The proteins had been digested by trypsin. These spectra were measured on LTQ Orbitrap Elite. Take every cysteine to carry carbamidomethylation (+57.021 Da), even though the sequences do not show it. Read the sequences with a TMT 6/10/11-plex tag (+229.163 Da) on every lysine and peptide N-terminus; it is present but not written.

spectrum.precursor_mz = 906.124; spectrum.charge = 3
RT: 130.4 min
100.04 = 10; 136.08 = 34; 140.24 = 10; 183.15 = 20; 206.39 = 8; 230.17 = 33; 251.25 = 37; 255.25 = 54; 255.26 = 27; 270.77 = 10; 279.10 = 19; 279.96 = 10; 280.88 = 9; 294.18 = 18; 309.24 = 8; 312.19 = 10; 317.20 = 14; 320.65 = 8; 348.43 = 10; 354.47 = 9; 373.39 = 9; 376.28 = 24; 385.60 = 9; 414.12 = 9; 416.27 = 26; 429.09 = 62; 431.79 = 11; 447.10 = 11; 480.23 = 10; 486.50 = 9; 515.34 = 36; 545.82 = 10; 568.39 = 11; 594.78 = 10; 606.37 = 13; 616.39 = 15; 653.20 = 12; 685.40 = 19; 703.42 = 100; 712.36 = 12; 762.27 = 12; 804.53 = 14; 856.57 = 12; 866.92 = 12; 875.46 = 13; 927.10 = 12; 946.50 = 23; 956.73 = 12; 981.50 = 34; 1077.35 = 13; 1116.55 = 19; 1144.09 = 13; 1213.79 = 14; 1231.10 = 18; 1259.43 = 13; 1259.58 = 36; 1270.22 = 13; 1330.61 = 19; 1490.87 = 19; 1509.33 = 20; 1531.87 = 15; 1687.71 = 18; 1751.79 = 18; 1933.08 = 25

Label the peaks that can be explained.
  376.28 y1
  606.37 y3
  875.46 y6
  946.50 y7
  317.20 b1
  416.27 b2
  515.34 b3
  616.39 b4
  703.42 b5
  981.50 b7
  1259.58 b9
  1330.61 b10
  685.40 b5-H2O
  294.18 int(PLT-H2O)
  312.19 int(PLT)
  136.08 immonium Y
  230.17 intact tag

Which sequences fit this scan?
SVVTSYDYDAPLTEAGDPTEK (99%)

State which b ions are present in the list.
b1, b2, b3, b4, b5, b7, b9 and b10.